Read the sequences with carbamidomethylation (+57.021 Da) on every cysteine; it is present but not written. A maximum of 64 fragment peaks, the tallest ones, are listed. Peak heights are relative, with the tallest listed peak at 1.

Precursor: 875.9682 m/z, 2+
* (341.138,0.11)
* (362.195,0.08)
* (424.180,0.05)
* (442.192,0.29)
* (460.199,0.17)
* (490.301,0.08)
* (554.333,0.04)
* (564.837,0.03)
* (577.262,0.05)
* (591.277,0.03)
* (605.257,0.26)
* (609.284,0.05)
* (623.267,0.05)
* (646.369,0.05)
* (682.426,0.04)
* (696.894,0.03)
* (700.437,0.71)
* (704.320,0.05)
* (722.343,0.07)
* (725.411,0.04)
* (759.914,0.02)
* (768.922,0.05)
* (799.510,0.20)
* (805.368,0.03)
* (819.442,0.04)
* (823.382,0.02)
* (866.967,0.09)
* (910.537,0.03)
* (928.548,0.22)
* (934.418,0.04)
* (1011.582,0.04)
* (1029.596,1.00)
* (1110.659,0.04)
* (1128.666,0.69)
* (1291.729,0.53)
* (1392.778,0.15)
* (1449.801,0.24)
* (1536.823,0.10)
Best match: [Acetyl]-ATSGTYVTEVPLKGSAK
Probability correct: 99%
PTMs: acetylation on the N-terminus
Error: +4.0 ppm
Share of listed intensity explained: 94%
Peak assignments:
442.192  b5-H2O
460.199  b5
490.301  y5
554.333  int(PLKGSA)
564.837  y11++
605.257  b6-H2O
623.267  b6
646.369  y12++
682.426  y7-H2O
696.894  y13++
700.437  y7
704.320  b7-H2O
722.343  b7
725.411  y14++
759.914  y15-H2O++
768.922  y15++
799.510  y8
805.368  b8-H2O
819.442  y16++
823.382  b8
866.967  p-H2O++
910.537  y9-H2O
928.548  y9
934.418  b9-H2O
1011.582  y10-H2O
1029.596  y10
1110.659  y11-H2O
1128.666  y11
1291.729  y12
1392.778  y13
1449.801  y14
1536.823  y15

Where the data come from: Source organism: Arabidopsis thaliana. Experimental condition: material: rosette leaf, StrepTactin affinity eluate. Proteolysis: trypsin. Mass spectrometer: Q Exactive.